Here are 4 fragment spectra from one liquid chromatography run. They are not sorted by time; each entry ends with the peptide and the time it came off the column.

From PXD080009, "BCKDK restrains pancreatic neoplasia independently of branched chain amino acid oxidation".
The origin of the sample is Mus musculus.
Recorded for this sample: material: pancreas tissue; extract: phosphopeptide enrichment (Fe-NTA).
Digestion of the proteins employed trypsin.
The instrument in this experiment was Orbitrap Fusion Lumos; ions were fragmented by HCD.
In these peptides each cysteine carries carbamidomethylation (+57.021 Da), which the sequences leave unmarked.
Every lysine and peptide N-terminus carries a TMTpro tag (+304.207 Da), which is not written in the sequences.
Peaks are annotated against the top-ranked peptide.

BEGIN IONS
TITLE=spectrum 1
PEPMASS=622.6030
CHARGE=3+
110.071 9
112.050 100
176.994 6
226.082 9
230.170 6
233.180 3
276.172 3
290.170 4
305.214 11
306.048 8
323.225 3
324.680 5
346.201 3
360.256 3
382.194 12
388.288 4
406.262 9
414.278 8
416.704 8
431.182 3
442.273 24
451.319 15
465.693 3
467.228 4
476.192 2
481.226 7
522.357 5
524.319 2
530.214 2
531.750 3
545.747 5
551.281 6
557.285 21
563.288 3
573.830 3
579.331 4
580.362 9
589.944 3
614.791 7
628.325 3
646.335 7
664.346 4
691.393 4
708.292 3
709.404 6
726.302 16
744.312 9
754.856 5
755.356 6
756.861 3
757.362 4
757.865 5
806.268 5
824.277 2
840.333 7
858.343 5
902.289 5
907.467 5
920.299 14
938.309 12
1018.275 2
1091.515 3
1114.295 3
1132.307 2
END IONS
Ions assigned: 451.319 is y1 +K; 580.362 is y2 +E; 709.404 is y3 +E; 442.273 is b1 +H; 579.331 is b2 +H; 290.170 is b2²⁺; 431.182 is b4²⁺ +S(ph)D; 691.393 is y3-H2O; 346.201 is y3-H2O²⁺; 907.467 is y5-H3PO4; 324.680 is b3-H3PO4²⁺; 382.194 is b4-H3PO4²⁺; 465.693 is b5-H3PO4²⁺; 530.214 is b6-H3PO4²⁺; 414.278 is a1; 589.944 is precursor-H3PO4³⁺; 110.071 is Imm-H; 305.214 is whole tag
Sequence: HHS(ph)DS(ph)EEEK, probability 0.99
Retention time: 28.8 min

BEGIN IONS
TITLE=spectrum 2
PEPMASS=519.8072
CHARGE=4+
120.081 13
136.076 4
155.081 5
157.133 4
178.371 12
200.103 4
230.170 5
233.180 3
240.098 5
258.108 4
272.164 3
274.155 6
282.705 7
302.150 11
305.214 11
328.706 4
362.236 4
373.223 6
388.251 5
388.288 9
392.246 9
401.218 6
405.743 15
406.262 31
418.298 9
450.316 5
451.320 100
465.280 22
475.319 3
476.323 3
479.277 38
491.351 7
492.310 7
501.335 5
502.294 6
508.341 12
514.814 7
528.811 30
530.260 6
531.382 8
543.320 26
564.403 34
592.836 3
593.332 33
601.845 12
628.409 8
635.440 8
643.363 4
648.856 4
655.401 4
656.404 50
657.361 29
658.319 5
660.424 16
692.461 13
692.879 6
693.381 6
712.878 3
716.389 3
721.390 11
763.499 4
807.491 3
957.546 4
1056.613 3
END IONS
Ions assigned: 451.320 is y1 +K; 564.403 is y2 +L; 282.705 is y2²⁺; 635.440 is y3 +A; 692.461 is y4 +G; 763.499 is y5 +A; 406.262 is b1 +T; 543.320 is b2 +H; 272.164 is b2²⁺; 656.404 is b3 +L; 328.706 is b3²⁺; 405.743 is b5²⁺ +PG; 957.546 is b6 +F; 479.277 is b6²⁺; 1056.613 is b7 +V; 528.811 is b7²⁺; 593.332 is b8²⁺ +E; 657.361 is b9²⁺ +Q; 692.879 is b10²⁺ +A; 721.390 is b11²⁺ +G; 502.294 is y7-NH3²⁺; 712.878 is b11-NH3²⁺; 628.409 is a3; 155.081 is internal-PG; 200.103 is internal-QA; 240.098 is internal-EQ-H2O; 258.108 is internal-EQ; 302.150 is internal-PGF; 401.218 is internal-PGFV; 530.260 is internal-PGFVE; 658.319 is internal-PGFVEQ; 120.081 is Imm-F; 305.214 is whole tag; 693.381 is b10²⁺ isotope
Sequence: THLPGFVEQAGALK, probability 0.99
Retention time: 105.6 min

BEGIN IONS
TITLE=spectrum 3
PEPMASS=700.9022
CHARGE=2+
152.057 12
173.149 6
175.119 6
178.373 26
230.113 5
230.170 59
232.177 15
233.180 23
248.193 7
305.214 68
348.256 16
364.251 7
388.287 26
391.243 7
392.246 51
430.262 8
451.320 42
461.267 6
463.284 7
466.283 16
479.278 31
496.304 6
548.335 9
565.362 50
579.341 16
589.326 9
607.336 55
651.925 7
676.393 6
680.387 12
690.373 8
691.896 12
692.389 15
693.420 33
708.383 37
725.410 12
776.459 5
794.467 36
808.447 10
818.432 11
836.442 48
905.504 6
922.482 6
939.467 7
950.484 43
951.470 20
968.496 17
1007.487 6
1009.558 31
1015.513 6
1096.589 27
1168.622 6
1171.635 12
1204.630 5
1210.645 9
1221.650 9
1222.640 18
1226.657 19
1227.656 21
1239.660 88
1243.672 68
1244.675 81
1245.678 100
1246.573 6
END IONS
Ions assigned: 451.320 is y1 +K; 565.362 is y2 +N; 693.420 is y3 +Q; 794.467 is y4 +T; 1009.558 is y6 +SQ; 392.246 is b1 +S; 479.278 is b2 +S; 607.336 is b3 +Q; 708.383 is b4 +T; 836.442 is b5 +Q; 950.484 is b6 +N; 548.335 is y2-NH3; 676.393 is y3-NH3; 776.459 is y4-H2O; 905.504 is y5-NH3; 461.267 is b2-H2O; 589.326 is b3-H2O; 690.373 is b4-H2O; 818.432 is b5-H2O; 364.251 is a1; 579.341 is a3; 680.387 is a4; 808.447 is a5; 691.896 is precursor-H2O²⁺; 692.389 is precursor-NH3²⁺; 305.214 is whole tag
Sequence: SSQTQNK, probability 0.99
Retention time: 27.7 min

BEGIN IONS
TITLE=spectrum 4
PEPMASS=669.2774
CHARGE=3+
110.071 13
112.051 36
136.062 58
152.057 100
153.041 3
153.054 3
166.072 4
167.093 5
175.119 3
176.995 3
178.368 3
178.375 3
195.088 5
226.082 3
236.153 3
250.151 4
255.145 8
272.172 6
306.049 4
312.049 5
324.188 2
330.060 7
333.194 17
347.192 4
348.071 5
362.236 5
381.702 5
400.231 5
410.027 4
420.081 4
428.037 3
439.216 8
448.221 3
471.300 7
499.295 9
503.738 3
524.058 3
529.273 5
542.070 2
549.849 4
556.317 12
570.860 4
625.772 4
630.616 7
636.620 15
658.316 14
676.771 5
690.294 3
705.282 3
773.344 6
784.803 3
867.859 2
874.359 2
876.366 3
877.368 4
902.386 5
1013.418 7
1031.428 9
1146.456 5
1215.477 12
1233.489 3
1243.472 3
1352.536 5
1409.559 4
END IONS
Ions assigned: 175.119 is y1 +R; 272.172 is y2 +P; 400.231 is y3 +Q; 529.273 is y4 +E; 658.316 is y5 +E; 773.344 is y6 +D; 902.386 is y7 +E; 1031.428 is y8 +E; 1146.456 is y9 +D; 362.236 is b1 +G; 499.295 is b2 +H; 250.151 is b2²⁺; 556.317 is b3 +G; 347.192 is b4²⁺ +H; 1233.489 is b8; 255.145 is y2-NH3; 1013.418 is y8-H2O; 1352.536 is y11-H3PO4; 676.771 is y11-H3PO4²⁺; 1409.559 is y12-H3PO4; 705.282 is y12-H3PO4²⁺; 381.702 is b5-H3PO4²⁺; 439.216 is b6-H3PO4²⁺; 503.738 is b7-H3PO4²⁺; 1215.477 is b8-H2O; 625.772 is b9-H3PO4²⁺; 690.294 is b10-H3PO4²⁺; 471.300 is a2; 636.620 is precursor-H3PO4³⁺; 110.071 is Imm-H
Sequence: GHGHS(ph)DEEDEEQPR, probability 0.99
Retention time: 23.0 min